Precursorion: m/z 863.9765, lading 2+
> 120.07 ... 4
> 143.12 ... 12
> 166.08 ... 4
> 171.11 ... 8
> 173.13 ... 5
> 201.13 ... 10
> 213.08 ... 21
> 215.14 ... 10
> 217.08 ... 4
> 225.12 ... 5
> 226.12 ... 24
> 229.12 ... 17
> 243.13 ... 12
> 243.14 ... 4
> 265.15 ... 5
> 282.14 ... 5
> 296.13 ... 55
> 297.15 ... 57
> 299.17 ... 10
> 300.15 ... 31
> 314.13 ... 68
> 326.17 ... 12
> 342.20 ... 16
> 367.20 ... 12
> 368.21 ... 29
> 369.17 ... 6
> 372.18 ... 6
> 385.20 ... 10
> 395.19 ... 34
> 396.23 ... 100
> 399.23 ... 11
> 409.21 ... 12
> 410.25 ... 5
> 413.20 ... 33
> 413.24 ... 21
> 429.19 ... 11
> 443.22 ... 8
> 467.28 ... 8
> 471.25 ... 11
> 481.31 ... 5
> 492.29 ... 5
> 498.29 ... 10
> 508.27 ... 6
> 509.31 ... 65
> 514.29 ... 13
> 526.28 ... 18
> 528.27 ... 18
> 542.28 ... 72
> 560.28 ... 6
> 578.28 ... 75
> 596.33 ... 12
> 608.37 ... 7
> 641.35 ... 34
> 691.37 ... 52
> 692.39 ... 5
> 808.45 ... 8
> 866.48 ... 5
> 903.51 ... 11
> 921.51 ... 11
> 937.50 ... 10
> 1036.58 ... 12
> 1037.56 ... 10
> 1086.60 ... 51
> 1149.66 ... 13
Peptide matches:
1. AVEIEVPQAVLPDTVF (0.99)
Chemical formula: C80H127N17O25
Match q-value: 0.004
Taxon: Chlamydomonas reinhardtii
Neutral mass: 1725.938 Da
Assignments: y5 578.28; y6 691.37; y10 1086.60; b3 300.15; b4 413.24; b5 542.28; b6 641.35; b8 866.48; b9 937.50; b10 1036.58; b11 1149.66; y5-H2O 560.28; a2 143.12; a5 514.29; internal PDT-H2O 296.13; internal QAV 299.17; internal PDT 314.13; internal EVP 326.17; internal EIE 372.18; internal VPQA 396.23; internal VEIE 471.25; internal PQAVL 509.31

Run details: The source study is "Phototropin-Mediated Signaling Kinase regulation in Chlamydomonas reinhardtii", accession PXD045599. This sample is of Chlamydomonas reinhardtii origin. Digested with trypsin. Instrument of acquisition: TripleTOF 5600.